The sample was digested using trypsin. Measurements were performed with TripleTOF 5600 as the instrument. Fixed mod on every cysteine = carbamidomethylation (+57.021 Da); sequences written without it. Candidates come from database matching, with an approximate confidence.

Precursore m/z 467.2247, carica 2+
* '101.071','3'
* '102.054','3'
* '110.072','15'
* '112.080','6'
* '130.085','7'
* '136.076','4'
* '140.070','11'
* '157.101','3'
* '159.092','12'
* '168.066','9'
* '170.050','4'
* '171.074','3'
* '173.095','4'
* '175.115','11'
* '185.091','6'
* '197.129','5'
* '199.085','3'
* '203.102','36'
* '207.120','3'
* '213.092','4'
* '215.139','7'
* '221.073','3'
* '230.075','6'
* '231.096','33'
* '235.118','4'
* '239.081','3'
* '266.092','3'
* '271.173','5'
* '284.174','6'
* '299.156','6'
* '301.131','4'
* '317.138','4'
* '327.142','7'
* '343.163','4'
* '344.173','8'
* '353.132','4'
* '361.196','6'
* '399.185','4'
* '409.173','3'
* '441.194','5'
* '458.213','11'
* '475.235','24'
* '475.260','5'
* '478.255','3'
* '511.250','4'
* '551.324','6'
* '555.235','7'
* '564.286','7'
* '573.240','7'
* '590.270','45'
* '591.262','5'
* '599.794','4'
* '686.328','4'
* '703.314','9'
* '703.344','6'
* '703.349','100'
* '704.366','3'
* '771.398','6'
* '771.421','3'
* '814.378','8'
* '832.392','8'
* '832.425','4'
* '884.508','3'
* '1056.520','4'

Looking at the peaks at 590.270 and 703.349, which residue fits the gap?
The peaks are 113.079 apart, matching leucine or isoleucine (L/I) with residue mass 113.084.

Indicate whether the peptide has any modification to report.
No, nothing to report.

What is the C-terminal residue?
Arginine, R.

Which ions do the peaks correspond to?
{"y1 +R": 175.115, "y2 +W": 361.196, "y3 +N": 475.235, "y4 +D": 590.270, "y5 +I": 703.349, "y6 +E": 832.392, "b2 +TE": 231.096, "y2-NH3": 344.173, "y4-NH3": 573.240, "y5-NH3": 686.328, "y6-H2O": 814.378, "b4-H2O": 441.194, "b5-H2O": 555.235, "a2": 203.102, "parent-H2O²⁺": 458.213, "int. DN": 230.075, "Imm-E": 102.054, "Imm-W": 159.092}

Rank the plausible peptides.
1) TEIDNWR | 99%

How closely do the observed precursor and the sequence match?
Theoretical m/z = 467.2249, thus error = -0.4 ppm.

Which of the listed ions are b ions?
b2.

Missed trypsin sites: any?
Missed cleavages: none.